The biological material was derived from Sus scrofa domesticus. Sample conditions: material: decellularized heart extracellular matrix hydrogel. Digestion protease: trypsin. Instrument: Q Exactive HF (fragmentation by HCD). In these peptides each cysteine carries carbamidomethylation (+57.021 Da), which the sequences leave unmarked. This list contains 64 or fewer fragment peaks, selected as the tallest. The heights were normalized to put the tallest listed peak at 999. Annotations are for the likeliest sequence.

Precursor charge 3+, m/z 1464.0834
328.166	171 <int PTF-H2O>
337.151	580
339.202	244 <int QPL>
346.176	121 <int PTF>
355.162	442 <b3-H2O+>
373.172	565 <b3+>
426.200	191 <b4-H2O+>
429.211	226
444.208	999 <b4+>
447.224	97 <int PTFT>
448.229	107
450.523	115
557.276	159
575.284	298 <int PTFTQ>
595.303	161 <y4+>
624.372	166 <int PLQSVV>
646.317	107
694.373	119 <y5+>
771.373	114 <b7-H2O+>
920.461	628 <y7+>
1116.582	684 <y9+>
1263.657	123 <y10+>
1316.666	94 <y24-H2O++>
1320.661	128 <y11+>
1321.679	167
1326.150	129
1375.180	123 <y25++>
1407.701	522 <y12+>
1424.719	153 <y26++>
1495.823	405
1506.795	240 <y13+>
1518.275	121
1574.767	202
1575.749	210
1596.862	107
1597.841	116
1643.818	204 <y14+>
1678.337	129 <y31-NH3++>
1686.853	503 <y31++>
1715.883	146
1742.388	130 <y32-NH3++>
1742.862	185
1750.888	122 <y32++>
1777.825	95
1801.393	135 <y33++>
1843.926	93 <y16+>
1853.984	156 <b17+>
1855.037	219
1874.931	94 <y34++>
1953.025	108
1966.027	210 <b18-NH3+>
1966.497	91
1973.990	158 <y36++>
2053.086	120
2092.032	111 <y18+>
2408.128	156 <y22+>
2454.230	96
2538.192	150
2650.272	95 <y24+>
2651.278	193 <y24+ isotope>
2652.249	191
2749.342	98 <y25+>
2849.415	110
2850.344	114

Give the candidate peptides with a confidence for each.
[Acetyl]-TTQAPTFTQPLQSVVVLEGSTATFEAHVSGFPVPEVSWFR (probable, 90%)

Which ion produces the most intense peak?
What appears at m/z 444.208 is b4+, namely the first 4 residues (TTQA), charge 1+.

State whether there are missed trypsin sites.
It has none.